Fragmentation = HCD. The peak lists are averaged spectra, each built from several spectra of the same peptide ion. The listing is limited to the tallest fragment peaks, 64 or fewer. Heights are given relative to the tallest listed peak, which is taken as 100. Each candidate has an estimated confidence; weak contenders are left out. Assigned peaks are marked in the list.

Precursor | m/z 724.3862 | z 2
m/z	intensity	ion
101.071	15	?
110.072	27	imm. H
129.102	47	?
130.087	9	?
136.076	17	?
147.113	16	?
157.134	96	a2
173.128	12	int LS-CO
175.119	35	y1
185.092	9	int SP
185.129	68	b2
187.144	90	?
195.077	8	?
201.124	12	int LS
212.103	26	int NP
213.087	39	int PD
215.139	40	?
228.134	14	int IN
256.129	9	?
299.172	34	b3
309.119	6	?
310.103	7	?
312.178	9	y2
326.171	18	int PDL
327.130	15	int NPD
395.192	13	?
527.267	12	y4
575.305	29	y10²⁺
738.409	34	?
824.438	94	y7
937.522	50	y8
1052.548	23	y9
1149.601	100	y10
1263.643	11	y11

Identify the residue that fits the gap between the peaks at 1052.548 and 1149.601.
Here the gap is 97.053, a match for proline (P) with its residue mass of 97.053.

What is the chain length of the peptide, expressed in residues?
13 residues.

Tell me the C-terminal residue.
Residue: arginine (R).

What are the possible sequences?
AINPDLSPINTHR
Assignment confidence: high

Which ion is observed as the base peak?
It is y10 at m/z 1149.601: the last 10 residues (PDLSPINTHR), charge 1+.

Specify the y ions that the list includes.
y1, y2, y4, y7, y8, y9, y10 and y11.

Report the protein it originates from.
Transcriptional regulatory protein CreB (creB, P08368), residues 208 to 220.